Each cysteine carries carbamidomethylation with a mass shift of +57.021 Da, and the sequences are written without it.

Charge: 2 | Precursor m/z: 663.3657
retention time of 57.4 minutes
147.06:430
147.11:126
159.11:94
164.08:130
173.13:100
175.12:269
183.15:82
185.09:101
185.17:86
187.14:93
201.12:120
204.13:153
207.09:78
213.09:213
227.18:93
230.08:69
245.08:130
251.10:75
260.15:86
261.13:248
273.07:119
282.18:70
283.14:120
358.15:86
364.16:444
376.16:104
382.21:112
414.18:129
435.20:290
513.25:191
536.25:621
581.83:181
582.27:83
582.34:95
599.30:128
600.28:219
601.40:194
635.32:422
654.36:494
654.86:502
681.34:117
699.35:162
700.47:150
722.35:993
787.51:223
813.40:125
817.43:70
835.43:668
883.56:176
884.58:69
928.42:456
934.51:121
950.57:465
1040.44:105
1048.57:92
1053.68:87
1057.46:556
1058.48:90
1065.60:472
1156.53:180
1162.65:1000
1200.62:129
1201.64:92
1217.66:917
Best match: (+26)-HPDYSVSLLLR
Reliability: weak
Marked peaks:
147.06:430 n/a
147.11:126 n/a
159.11:94 n/a
164.08:130 b_1
173.13:100 n/a
175.12:269 y_1
183.15:82 n/a
185.09:101 n/a
185.17:86 n/a
187.14:93 n/a
201.12:120 n/a
204.13:153 n/a
207.09:78 n/a
213.09:213 n/a
227.18:93 n/a
230.08:69 n/a
245.08:130 n/a
251.10:75 n/a
260.15:86 n/a
261.13:248 b_2
273.07:119 n/a
282.18:70 n/a
283.14:120 n/a
358.15:86 b_3-H2O
364.16:444 n/a
376.16:104 b_3
382.21:112 n/a
414.18:129 n/a
435.20:290 n/a
513.25:191 n/a
536.25:621 n/a
581.83:181 y_10 2+
582.27:83 n/a
582.34:95 n/a
599.30:128 n/a
600.28:219 n/a
601.40:194 y_5
635.32:422 n/a
654.36:494 p-H2O 2+
654.86:502 p-NH3 2+
681.34:117 n/a
699.35:162 n/a
700.47:150 y_6
722.35:993 n/a
787.51:223 y_7
813.40:125 n/a
817.43:70 n/a
835.43:668 n/a
883.56:176 n/a
884.58:69 n/a
928.42:456 n/a
934.51:121 n/a
950.57:465 y_8
1040.44:105 n/a
1048.57:92 y_9-NH3
1053.68:87 n/a
1057.46:556 n/a
1058.48:90 n/a
1065.60:472 y_9
1156.53:180 n/a
1162.65:1000 y_10
1200.62:129 n/a
1201.64:92 n/a
1217.66:917 n/a

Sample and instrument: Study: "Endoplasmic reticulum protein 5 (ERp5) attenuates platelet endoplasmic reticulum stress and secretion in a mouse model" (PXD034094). Sample source (organism): Mus musculus. Recorded for this sample: genotype: wild type; material: platelet releasate; treatment: thrombin 0.5 U/ml; time: 5 min; sex: male. The proteins had been digested by trypsin. Fragmentation was carried out by HCD, with Q Exactive HF as the instrument.